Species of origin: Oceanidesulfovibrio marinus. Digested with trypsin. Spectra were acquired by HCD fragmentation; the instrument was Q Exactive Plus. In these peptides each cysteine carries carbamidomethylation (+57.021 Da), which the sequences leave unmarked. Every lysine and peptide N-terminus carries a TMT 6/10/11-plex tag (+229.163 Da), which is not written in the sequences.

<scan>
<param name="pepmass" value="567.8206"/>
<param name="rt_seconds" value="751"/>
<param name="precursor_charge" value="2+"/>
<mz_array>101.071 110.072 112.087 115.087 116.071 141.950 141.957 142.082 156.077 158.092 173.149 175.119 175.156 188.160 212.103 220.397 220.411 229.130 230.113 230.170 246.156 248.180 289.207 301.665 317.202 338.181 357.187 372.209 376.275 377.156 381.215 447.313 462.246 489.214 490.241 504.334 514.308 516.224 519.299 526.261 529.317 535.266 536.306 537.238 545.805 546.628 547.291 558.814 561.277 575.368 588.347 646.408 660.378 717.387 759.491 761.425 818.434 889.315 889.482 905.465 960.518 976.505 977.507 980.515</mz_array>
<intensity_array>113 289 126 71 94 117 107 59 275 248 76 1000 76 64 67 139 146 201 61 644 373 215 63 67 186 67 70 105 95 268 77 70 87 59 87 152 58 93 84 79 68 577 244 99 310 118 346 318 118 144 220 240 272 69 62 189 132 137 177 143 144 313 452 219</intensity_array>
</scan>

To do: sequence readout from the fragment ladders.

Precursor: m/z 567.8206; charge: 2+; neutral mass: 1133.627 Da.

y series, C-terminal residue first, counted from water plus a proton (19.018):
y1 175.119: +156.101 = R
y2 246.156: +71.037 = A
y? 588.347: +342.191 = a mass that would fit R + W
y? 717.387: +129.040 = E
y? 818.434: +101.047 = T
Step from the final y ion to the whole peptide (MH+): 316.20 = S with the terminal +229.16

b ladder (N-terminus first), start = proton (1.007):
b1 317.202: +316.195 = S with the terminal +229.16
b3 547.291: +230.089 = a mass that would fit E + T, or M + V
b4 660.378: +113.087 = L/I
b5 761.425: +101.047 = T
b6 889.482: +128.057 = Q
b7 960.518: +71.036 = A
Mass difference, last b ion to MH+ minus H2O: 156.11 = R

Result: STELTQAR, 1133.624 Da (calculated). The ladders do not distinguish L from I.

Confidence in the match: very strong
Labelled peaks: immonium Q at 101.071 | immonium R-NH3 at 112.087 | y1-NH3 at 158.092 | y1 at 175.119 | y2-NH3 at 229.130 | tag ion at 230.170 | y2 at 246.156 | a1 at 289.207 | b1 at 317.202 | y3-NH3 at 357.187 | a3 at 519.299 | b3 at 547.291 | p-H2O++ at 558.814 | y5 at 588.347 | b4 at 660.378 | y6 at 717.387 | b5 at 761.425 | y7 at 818.434 | b6 at 889.482 | b7 at 960.518